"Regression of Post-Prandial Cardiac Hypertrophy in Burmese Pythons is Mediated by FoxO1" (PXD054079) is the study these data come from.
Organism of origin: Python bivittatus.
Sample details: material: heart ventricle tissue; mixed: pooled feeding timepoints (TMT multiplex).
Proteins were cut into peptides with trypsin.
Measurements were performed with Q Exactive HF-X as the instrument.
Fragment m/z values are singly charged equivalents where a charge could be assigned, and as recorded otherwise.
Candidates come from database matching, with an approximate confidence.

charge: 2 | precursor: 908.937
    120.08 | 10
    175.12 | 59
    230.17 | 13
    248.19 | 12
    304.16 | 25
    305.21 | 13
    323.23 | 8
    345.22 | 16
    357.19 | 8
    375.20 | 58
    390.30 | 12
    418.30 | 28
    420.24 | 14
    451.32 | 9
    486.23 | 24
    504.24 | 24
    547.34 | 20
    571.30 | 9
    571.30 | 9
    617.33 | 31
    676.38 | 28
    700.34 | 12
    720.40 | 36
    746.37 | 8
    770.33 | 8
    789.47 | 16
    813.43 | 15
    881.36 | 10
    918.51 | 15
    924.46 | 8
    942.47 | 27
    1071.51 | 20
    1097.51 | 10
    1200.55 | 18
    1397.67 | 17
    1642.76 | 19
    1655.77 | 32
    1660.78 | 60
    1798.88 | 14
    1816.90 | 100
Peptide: (+304.21)-IEELEEELEAER with an aluminium ion in place of three protons (+23.958 Da) (unlocalised) [45%]; or (+304.21)-IEELEEEIEAER with an aluminium ion in place of three protons (+23.958 Da) (unlocalised) [45%]
What each peak is for the first candidate:
175.12: y1
304.16: y2
305.21: intact tag
357.19: y3-H2O
375.20: y3
390.30: a1
418.30: b1
486.23: y4-H2O
504.24: y4
547.34: b2
617.33: y5
676.38: b3
746.37: y6
789.47: b4
924.46: b5-H2O
942.47: b5
1071.51: b6
1200.55: b7
1642.76: b11